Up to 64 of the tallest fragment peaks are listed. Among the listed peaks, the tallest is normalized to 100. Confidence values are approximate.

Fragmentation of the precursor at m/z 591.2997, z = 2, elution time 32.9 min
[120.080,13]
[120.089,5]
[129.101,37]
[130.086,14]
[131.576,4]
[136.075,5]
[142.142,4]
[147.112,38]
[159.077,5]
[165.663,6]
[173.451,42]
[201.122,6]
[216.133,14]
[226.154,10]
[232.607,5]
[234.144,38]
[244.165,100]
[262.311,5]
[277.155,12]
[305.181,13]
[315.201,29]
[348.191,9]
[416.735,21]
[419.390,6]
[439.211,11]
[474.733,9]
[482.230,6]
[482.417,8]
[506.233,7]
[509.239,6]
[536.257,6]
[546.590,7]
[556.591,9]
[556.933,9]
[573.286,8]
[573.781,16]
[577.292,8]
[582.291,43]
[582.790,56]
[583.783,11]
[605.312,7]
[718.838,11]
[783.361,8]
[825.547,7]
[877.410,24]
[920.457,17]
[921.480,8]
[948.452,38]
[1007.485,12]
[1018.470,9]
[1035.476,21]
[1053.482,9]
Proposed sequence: FSDRVTGNASK
Estimated probability: 99%
Other possibilities: none found
Molecular formula: C49H80N16O18
Calculated monoisotopic mass: 1180.5836 Da
Bond coverage: 6 of 10
Measured neutral mass: 1180.585 Da
Peaks accounted for: immonium F at 120.080, y1-H2O at 129.101, y1-NH3 at 130.086, y1 at 147.112, int. TG at 159.077, int. VT at 201.122, y2-H2O at 216.133, y2 at 234.144, y3 at 305.181, y8(2+) at 416.735, b8(2+) at 439.211, b9(2+) at 474.733, b4 at 506.233, b10-H2O(2+) at 509.239, y6 at 577.292, p-H2O(2+) at 582.291, p-NH3(2+) at 582.790, b8 at 877.410, a9 at 920.457, b9 at 948.452, a10 at 1007.485, b10 at 1035.476

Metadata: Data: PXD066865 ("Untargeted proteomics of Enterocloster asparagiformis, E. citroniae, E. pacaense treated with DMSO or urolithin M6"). Conditions of this sample: material: cell lysate; treatment: vehicle (DMSO); time: 4 h. Digestion of the proteins employed trypsin. The experiment used Orbitrap Fusion as its mass spectrometer.